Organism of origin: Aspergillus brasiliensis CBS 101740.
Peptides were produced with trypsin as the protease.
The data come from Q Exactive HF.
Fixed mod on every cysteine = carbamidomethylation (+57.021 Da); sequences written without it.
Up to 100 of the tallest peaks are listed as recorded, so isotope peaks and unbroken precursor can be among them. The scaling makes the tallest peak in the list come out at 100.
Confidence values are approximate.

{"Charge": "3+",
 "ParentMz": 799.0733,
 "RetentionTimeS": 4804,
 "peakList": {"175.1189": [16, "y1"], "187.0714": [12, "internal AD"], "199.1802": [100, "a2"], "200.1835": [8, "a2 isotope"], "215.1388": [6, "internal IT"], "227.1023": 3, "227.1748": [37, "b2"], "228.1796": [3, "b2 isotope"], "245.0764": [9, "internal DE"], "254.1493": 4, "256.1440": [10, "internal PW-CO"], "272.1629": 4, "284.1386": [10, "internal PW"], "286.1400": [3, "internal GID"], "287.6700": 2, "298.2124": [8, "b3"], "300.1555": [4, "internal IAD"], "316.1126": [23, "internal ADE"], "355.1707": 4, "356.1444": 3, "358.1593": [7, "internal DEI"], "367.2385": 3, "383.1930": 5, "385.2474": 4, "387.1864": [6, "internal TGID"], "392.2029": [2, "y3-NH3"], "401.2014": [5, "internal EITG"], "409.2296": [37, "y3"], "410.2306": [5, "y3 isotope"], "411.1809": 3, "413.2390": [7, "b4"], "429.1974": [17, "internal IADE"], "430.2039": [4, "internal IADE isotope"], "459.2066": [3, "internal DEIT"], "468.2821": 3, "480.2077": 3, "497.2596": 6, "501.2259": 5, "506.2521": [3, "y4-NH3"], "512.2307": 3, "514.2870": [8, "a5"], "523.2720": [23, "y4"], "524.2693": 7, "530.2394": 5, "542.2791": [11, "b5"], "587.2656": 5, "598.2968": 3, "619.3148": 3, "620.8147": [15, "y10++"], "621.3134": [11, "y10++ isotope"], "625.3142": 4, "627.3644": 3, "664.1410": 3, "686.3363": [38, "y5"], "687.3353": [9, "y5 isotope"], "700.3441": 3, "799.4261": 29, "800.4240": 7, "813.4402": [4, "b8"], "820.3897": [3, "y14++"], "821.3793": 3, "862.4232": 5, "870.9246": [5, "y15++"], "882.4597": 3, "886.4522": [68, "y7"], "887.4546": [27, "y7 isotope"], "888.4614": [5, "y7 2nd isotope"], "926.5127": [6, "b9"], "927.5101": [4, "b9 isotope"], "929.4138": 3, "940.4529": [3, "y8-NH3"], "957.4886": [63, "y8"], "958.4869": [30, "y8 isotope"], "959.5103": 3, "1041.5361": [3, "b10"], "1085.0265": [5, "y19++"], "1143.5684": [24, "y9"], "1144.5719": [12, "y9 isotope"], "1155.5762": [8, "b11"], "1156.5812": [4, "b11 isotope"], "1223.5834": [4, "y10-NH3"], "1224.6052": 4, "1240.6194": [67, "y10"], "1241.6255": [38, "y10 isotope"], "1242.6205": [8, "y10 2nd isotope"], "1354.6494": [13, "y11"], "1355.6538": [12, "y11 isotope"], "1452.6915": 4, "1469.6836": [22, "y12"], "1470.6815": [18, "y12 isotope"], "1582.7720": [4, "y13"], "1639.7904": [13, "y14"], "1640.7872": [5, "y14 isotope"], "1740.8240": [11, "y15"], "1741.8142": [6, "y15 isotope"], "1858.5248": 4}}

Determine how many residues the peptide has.
The peptide is 21 residues long.

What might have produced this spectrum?
LIADEITGIDNPWASLYNPHR - high